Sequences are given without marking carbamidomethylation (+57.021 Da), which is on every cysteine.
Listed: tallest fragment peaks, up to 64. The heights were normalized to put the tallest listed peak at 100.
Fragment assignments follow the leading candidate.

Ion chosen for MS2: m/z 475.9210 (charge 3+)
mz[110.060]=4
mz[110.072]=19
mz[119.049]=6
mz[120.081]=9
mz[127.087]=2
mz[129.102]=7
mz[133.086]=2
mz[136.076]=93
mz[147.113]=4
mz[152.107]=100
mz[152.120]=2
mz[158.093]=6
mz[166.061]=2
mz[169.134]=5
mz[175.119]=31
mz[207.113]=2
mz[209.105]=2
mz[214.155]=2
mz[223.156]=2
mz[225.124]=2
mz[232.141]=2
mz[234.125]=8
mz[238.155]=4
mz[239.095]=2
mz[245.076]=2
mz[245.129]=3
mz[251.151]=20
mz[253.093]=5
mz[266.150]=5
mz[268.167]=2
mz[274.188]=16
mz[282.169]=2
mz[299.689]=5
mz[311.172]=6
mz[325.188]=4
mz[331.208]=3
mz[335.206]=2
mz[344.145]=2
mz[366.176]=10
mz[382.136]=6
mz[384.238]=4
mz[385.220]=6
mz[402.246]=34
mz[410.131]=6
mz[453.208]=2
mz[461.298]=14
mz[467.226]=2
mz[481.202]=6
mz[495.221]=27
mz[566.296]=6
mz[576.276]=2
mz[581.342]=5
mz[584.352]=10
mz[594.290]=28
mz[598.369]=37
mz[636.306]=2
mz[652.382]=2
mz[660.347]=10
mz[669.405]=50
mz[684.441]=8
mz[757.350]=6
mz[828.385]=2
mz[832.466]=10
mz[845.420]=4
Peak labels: 175.119 -> y1, 274.188 -> y2, 402.246 -> y3, 598.369 -> y4, 299.689 -> y4^2, 669.405 -> y5, 335.206 -> y5^2, 832.466 -> y6, 251.151 -> b2, 366.176 -> b3, 495.221 -> b4, 594.290 -> b5, 757.350 -> b6, 828.385 -> b7, 158.093 -> y1-NH3, 384.238 -> y3-H2O, 385.220 -> y3-NH3, 581.342 -> y4-NH3, 652.382 -> y5-NH3, 576.276 -> b5-H2O, 223.156 -> a2, 467.226 -> a4, 566.296 -> a5, 245.076 -> internal-DE, 253.093 -> internal-HD, 268.167 -> internal-AK[Crotonyl], 325.188 -> internal-K[Crotonyl]Q, 344.145 -> internal-DEV, 382.136 -> internal-HDE, 481.202 -> internal-HDEV, 110.072 -> imm. H, 136.076 -> imm. Y
What it could be:
1) LHDEVYAK[Crotonyl]QVR | 0.99
Modifications: crotonylation on K8
Calculated mass: 1424.7412 Da
Precursor error: -0.0 ppm
Share of listed intensity explained: 65%
Bond coverage: 9 of 10
Residues whose order the peaks leave open: L1-H2

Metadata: Taxonomy: Escherichia coli. Sample conditions: material: whole-cell protein; genotype: wild type; extract: crotonyl-lysine peptide enrichment. Protease: trypsin. How were the spectra acquired? On Q Exactive, using HCD.